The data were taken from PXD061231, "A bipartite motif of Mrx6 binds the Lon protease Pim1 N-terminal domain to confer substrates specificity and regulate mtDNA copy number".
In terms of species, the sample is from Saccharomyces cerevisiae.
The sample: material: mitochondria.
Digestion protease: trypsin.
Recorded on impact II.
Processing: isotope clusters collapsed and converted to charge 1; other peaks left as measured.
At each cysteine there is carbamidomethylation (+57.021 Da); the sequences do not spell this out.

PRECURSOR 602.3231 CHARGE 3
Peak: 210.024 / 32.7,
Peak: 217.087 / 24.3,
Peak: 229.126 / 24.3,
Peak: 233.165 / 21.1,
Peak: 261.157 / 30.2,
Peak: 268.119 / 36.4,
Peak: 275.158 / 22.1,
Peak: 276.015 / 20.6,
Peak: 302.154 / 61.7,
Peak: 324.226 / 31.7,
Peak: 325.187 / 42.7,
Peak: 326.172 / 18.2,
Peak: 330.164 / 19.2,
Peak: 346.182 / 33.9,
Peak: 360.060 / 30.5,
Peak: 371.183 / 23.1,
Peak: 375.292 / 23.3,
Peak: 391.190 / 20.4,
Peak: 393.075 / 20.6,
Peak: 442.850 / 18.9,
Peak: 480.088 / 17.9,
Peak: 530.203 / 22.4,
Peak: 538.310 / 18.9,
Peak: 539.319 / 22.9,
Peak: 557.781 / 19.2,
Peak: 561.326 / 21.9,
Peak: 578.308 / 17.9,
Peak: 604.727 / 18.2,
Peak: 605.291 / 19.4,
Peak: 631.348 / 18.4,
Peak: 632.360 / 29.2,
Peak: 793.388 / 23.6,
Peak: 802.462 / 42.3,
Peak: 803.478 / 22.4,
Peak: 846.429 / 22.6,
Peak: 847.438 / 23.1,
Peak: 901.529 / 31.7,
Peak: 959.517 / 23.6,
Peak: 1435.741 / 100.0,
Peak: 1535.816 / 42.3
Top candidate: GNVVFLDTILDEARDK (0.60)
Precursor neutral mass: 1803.947 Da
What each peak is:
846.429 b8
847.438 b8 iso1
959.517 b9
1435.741 y12